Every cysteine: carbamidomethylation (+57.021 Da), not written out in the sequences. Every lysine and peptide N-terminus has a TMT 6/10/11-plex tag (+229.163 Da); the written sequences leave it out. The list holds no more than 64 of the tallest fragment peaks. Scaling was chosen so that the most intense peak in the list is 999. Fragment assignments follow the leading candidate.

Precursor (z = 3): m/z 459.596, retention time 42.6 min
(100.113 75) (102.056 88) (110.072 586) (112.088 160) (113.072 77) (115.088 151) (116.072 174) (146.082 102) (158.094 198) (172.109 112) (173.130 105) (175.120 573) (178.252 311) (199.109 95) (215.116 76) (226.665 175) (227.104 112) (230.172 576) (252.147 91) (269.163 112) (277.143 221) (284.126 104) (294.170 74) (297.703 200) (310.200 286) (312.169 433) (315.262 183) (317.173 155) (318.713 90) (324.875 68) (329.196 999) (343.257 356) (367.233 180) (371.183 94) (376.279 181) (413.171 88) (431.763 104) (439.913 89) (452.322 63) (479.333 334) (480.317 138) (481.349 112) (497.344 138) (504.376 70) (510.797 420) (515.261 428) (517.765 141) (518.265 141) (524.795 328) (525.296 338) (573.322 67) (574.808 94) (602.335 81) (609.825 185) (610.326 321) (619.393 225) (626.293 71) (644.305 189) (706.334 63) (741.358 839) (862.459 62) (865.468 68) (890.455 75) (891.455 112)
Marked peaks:
329.196 y3
741.358 y7
110.072 imm. H
230.172 whole tag
175.120 y1
312.169 y3-NH3
515.261 y5
343.257 b1
525.296 b7²⁺ iso1
524.795 b7²⁺
310.200 b3-NH3²⁺
619.393 b3-NH3
158.094 y1-NH3
644.305 y6
315.262 a1
112.088 imm. R-NH3
517.765 y9²⁺
518.265 y9²⁺ iso1
480.317 b2
227.104 internal-PE
431.763 b5²⁺
284.126 internal-PEG
199.109 internal-PE-CO
371.183 y7²⁺
318.713 b3²⁺
102.056 imm. E
413.171 internal-PEGE
215.116 y2-NH3
294.170 internal-HR
626.293 y6-H2O
573.322 b8²⁺
452.322 a2
Candidate peptides:
#1 LHRPEGEPGR (prob. 99%)
Modified residues: only the fixed ones
Explained intensity: 64%
Bonds covered: 8 of 9
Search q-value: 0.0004
Peptide ends: one end was not made by the enzyme
Order not shown by the fragments: G6-E7

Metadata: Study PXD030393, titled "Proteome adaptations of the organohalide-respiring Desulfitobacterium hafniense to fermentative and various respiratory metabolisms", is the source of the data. The sample originates from Desulfitobacterium hafniense DCB-2. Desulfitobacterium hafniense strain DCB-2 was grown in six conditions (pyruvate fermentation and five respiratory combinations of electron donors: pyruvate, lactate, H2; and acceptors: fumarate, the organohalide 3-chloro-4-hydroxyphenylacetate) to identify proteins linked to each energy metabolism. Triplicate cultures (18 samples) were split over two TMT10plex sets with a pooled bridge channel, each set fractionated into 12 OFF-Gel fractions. Recorded for this sample: strain: DCB-2; material: cells; extract: OFF-Gel peptide fraction; fraction: 09. The digest was prepared with trypsin. For these measurements the instrument was Orbitrap Fusion Lumos and fragmentation was done by HCD.